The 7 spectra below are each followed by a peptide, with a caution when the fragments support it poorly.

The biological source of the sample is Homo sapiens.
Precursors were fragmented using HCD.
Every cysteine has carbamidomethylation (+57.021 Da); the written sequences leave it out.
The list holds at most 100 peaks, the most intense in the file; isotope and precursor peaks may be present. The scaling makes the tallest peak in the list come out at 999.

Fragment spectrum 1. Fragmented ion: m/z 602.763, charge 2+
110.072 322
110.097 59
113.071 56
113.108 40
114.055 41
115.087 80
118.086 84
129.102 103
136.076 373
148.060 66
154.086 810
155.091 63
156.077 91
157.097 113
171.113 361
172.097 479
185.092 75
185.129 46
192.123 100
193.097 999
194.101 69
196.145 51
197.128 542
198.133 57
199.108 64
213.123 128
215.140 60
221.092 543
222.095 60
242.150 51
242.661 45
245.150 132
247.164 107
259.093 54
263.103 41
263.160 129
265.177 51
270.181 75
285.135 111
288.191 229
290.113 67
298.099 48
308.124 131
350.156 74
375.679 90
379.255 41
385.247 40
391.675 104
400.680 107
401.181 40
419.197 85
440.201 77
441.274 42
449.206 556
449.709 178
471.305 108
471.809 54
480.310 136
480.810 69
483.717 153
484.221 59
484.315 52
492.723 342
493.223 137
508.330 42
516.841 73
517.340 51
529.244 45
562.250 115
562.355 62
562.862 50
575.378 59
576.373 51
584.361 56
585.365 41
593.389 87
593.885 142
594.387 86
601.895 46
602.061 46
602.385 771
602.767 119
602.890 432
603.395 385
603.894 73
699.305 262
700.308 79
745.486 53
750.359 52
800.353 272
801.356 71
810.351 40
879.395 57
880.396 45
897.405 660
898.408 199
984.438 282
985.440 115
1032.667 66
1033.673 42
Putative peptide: GYSPTHREEE
Reliability: confident, 99%
What each peak is:
- y1, 148.060
- y4, 562.250
- y5, 699.305
- y5++, 350.156
- y6, 800.353
- y6++, 400.680
- y7, 897.405
- y7++, 449.206
- y8, 984.438
- y8++, 492.723
- b2, 221.092
- b3, 308.124
- b9++, 529.244
- y2-H2O, 259.093
- y7-H2O, 879.395
- y7-H2O++, 440.201
- y8-H2O++, 483.717
- b3-H2O, 290.113
- a2, 193.097
- p++, 602.767
- int. SP-CO, 157.097
- int. PT-CO, 171.113
- int. SP, 185.092
- int. PT, 199.108
- imm(H), 110.072
- imm(Y), 136.076
- a2 13C, 194.101
- b2 13C, 222.095
- y6++ 13C, 401.181
- y7++ 13C, 449.709
- y8-H2O++ 13C, 484.221
- y8++ 13C, 493.223
- y5 13C, 700.308
- y6 13C, 801.356
- y7-H2O 13C, 880.396
- y7 13C, 898.408
- y8 13C, 985.440

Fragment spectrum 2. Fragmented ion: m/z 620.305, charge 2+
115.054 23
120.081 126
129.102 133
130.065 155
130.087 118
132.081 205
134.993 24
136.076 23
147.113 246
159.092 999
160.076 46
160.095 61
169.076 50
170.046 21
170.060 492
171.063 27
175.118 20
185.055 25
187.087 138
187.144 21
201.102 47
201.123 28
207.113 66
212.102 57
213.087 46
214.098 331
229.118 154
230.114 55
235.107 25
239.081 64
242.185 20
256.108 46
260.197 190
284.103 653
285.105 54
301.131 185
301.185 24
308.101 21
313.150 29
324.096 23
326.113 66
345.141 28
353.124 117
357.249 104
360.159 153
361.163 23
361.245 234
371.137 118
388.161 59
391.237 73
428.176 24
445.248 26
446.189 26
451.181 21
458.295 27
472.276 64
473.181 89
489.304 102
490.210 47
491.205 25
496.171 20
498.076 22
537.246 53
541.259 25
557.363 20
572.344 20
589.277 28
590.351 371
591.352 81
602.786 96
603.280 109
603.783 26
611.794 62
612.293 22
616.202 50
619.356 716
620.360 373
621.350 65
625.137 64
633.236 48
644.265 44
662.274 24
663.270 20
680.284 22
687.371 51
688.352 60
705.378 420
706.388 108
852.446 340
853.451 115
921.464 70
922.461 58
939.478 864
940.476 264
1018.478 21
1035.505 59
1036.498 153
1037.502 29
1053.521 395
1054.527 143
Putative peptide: WNSFDTQTLK
Reliability: confident, 99%
What each peak is:
- y1, 147.113
- y2, 260.197
- y3, 361.245
- y4, 489.304
- y5, 590.351
- y6, 705.378
- y7, 852.446
- y8, 939.478
- y9, 1053.521
- b2, 301.131
- b3, 388.161
- y1-H2O, 129.102
- y1-NH3, 130.087
- y2-H2O, 242.185
- y4-NH3, 472.276
- y5-H2O, 572.344
- y6-H2O, 687.371
- y6-NH3, 688.352
- y8-H2O, 921.464
- y9-H2O, 1035.505
- y9-NH3, 1036.498
- b2-NH3, 284.103
- b3-NH3, 371.137
- b5-NH3, 633.236
- p-NH3++, 611.794
- int. SF-CO, 207.113
- int. TQ-H2O, 212.102
- int. TQ, 230.114
- int. SF, 235.107
- int. DTQ, 345.141
- int. DTQT, 446.189
- int. SFDT, 451.181
- imm(F), 120.081
- imm(W), 159.092
- imm(W) 13C, 160.095
- b2-NH3 13C, 285.105
- y5 13C, 591.352
- p-NH3++ 13C, 612.293
- y7 13C, 853.451
- y8-H2O 13C, 922.461
- y8 13C, 940.476
- y9-NH3 13C, 1037.502
- y9 13C, 1054.527

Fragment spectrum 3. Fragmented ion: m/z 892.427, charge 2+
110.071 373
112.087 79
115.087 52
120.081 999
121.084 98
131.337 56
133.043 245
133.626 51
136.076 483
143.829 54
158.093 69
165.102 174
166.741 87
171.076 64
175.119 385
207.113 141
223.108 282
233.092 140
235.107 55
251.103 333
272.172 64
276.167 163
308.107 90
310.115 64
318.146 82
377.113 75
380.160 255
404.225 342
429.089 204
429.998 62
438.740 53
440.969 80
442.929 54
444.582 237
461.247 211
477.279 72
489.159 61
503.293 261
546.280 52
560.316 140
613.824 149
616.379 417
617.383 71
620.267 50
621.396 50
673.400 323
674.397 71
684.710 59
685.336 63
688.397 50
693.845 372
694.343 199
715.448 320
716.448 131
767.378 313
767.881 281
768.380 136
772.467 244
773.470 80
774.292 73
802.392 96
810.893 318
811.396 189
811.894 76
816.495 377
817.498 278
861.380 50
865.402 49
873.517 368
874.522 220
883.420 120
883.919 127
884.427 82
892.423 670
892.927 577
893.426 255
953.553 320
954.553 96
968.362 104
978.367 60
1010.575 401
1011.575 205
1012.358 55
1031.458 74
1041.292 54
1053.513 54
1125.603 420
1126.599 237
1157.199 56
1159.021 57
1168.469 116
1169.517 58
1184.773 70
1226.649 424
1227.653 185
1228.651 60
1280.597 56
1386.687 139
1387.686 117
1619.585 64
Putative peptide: YSFCTDHTVLVQTRG
Reliability: confident, 99%
What each peak is:
- y4, 461.247
- y5, 560.316
- y6, 673.400
- y7, 772.467
- y8, 873.517
- y9, 1010.575
- y10, 1125.603
- y11, 1226.649
- y11++, 613.824
- y12, 1386.687
- y12++, 693.845
- y13++, 767.378
- y14++, 810.893
- b2, 251.103
- y12-NH3++, 685.336
- b2-H2O, 233.092
- b3-H2O, 380.160
- a2, 223.108
- p-H2O++, 883.420
- p++, 892.423
- int. SF-CO, 207.113
- int. SF, 235.107
- int. FC, 308.107
- int. CTD, 377.113
- imm(H), 110.071
- imm(R-NH3), 112.087
- imm(F), 120.081
- imm(C(cam)), 133.043
- imm(Y), 136.076
- imm(F) 13C, 121.084
- y6 13C, 674.397
- y12++ 13C, 694.343
- y13++ 13C, 767.881
- y13++ 13C2, 768.380
- y7 13C, 773.470
- y14++ 13C, 811.396
- y14++ 13C2, 811.894
- y8 13C, 874.522
- p-H2O++ 13C, 883.919
- p-H2O++ 13C2, 884.427
- p++ 13C, 892.927
- p++ 13C2, 893.426
- y9 13C, 1011.575
- y10 13C, 1126.599
- y11 13C, 1227.653
- y11 13C2, 1228.651
- y12 13C, 1387.686

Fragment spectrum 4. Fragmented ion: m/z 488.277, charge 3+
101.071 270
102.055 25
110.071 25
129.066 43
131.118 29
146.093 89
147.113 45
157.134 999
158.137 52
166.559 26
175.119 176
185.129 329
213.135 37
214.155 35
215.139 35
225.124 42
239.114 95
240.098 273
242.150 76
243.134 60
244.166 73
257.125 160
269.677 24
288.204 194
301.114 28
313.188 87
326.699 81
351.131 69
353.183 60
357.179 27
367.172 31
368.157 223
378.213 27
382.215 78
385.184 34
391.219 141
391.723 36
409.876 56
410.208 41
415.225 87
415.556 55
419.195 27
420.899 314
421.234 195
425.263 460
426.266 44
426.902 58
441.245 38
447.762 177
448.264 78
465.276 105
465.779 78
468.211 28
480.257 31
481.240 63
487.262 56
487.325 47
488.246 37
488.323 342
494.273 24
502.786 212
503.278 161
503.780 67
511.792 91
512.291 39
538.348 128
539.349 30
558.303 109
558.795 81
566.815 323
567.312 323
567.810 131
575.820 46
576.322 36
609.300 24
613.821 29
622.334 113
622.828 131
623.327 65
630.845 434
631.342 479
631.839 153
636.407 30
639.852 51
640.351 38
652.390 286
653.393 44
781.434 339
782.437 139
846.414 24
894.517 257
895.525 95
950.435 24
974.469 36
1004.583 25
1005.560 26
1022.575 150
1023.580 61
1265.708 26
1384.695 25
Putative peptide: ALQQQLENIHLR
Reliability: confident, 99%
What each peak is:
- y1, 175.119
- y2, 288.204
- y3, 425.263
- y3++, 213.135
- y4, 538.348
- y4++, 269.677
- y5, 652.390
- y5++, 326.699
- y6, 781.434
- y6++, 391.219
- y7, 894.517
- y7++, 447.762
- y8, 1022.575
- y8++, 511.792
- y9++, 575.820
- y10++, 639.852
- y10+++, 426.902
- b2, 185.129
- b3, 313.188
- b4, 441.245
- y6-H2O++, 382.215
- y8-H2O++, 502.786
- y8-NH3++, 503.278
- y9-H2O++, 566.815
- y10-H2O++, 630.845
- y10-NH3++, 631.342
- a2, 157.134
- int. LQ-CO, 214.155
- int. LE-CO, 215.139
- int. LE-H2O, 225.124
- int. LQ, 242.150
- int. LE, 243.134
- int. QQ, 257.125
- int. LEN, 357.179
- int. QQQ, 385.184
- imm(Q), 101.071
- imm(E), 102.055
- imm(H), 110.071
- a2 13C, 158.137
- y6++ 13C, 391.723
- y3 13C, 426.266
- y7++ 13C, 448.264
- y8-NH3++ 13C, 503.780
- y8++ 13C, 512.291
- y4 13C, 539.349
- y9-H2O++ 13C, 567.312
- y9-H2O++ 13C2, 567.810
- y9++ 13C, 576.322
- y10-NH3++ 13C, 631.839
- y10++ 13C, 640.351
- y5 13C, 653.393
- y6 13C, 782.437
- y7 13C, 895.525
- y8 13C, 1023.580

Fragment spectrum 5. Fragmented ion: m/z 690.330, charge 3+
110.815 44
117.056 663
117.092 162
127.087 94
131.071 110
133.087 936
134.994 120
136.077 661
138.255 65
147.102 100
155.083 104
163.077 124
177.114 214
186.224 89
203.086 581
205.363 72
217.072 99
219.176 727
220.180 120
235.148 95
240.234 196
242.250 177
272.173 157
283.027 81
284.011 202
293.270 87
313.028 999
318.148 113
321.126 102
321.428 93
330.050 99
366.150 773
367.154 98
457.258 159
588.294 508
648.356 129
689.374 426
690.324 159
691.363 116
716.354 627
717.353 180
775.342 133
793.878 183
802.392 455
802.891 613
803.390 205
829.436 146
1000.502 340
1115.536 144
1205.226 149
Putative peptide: AMYVPGYTAN[Deamidated]GNIQMNAPR
Reliability: confident, 99%
What each peak is:
- y2, 272.173
- y4, 457.258
- y5, 588.294
- y6, 716.354
- y7, 829.436
- y9, 1000.502
- y10, 1115.536
- y15++, 802.891
- b2, 203.086
- b3, 366.150
- y15-H2O++, 793.878
- p+++, 690.324
- int. PG-CO, 127.087
- int. PG, 155.083
- int. PGY, 318.148
- imm(Y), 136.077
- b3 13C, 367.154
- y6 13C, 717.353
- y15++ 13C, 803.390

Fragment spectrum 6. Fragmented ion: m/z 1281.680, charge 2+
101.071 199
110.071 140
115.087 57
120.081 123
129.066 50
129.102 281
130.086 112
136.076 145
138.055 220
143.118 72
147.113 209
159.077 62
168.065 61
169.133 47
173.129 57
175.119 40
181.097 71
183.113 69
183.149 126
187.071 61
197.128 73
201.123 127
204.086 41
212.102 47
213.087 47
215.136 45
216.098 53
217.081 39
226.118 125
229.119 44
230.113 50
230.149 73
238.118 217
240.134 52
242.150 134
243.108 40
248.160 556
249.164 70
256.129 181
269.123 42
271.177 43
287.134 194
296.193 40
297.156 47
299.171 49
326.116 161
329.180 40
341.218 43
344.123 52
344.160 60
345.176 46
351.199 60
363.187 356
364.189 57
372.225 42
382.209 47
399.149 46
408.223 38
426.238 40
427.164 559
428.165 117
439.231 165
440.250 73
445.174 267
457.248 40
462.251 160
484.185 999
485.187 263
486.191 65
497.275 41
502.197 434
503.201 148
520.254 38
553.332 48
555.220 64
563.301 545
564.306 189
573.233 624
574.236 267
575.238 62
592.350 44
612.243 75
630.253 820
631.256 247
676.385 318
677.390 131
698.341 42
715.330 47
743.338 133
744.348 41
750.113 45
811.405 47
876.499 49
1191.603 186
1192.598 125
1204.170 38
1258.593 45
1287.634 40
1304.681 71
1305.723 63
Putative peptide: [Acetyl]-GGHGLGAGIGPTIQIGEETVITVDTK
Reliability: probable, 90%
What each peak is:
- y1, 147.113
- y2, 248.160
- y3, 363.187
- y4, 462.251
- y5, 563.301
- y6, 676.385
- y8, 876.499
- y11, 1191.603
- y12, 1304.681
- y1-H2O, 129.102
- y1-NH3, 130.086
- y2-H2O, 230.149
- y3-H2O, 345.176
- a2, 129.066
- int. GPT-H2O, 238.118
- int. LGA, 242.150
- int. GPT, 256.129
- int. QIG, 299.171
- int. PTIQ, 440.250
- int. PTIQI, 553.332
- imm(Q), 101.071
- imm(H), 110.071
- y2 13C, 249.164
- y3 13C, 364.189
- y5 13C, 564.306
- y6 13C, 677.390
- y11 13C, 1192.598

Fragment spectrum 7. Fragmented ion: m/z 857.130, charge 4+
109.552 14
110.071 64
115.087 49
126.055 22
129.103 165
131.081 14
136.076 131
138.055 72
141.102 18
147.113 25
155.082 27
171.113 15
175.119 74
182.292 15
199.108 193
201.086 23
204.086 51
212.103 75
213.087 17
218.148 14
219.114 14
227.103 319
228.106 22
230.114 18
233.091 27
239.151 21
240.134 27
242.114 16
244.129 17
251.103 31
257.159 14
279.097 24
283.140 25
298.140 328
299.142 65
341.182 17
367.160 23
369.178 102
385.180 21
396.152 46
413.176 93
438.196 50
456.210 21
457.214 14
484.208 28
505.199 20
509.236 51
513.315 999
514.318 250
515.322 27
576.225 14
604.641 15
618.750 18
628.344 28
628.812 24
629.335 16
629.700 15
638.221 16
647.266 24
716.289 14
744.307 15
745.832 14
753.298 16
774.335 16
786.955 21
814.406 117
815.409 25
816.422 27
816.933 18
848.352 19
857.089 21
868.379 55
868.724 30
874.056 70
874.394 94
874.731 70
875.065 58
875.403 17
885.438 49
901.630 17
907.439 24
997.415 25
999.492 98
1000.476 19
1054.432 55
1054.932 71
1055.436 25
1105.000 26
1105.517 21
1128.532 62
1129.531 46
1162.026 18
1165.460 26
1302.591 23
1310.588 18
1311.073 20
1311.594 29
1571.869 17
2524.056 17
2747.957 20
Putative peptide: YDPEAASAPGSGNPCHEASAAQ[Deamidated]KENAGEDPGLAR
Reliability: possible, 45%
Close rivals: YDPEAASAPGSGN[Deamidated]PCHEASAAQKENAGEDPGLAR (unlikely, 35%); YDPEAASAPGSGNPCHEASAAQKENAGEDPGLAR as its M+1 isotope (unlikely, 5%)
What each peak is for the leading candidate:
- y1, 175.119
- y5, 513.315
- y5++, 257.159
- y6, 628.344
- y8, 814.406
- y9, 885.438
- y10, 999.492
- y11, 1128.532
- y12++, 628.812
- y21++, 1105.000
- y22++, 1162.026
- y26++, 1311.073
- b2, 279.097
- b4, 505.199
- b5, 576.225
- b6, 647.266
- y26-NH3++, 1302.591
- b7-H2O, 716.289
- b25-NH3, 2524.056
- a2, 251.103
- int. AAS-H2O, 212.103
- int. AAS, 230.114
- int. PGS, 242.114
- int. PEA, 298.140
- int. PEAA, 369.178
- int. PGSGN, 413.176
- int. PEAAS, 456.210
- imm(H), 110.071
- imm(Y), 136.076
- int. PEA 13C, 299.142
- y5 13C, 514.318
- y5 13C2, 515.322
- y8 13C, 815.409
- y11 13C, 1129.531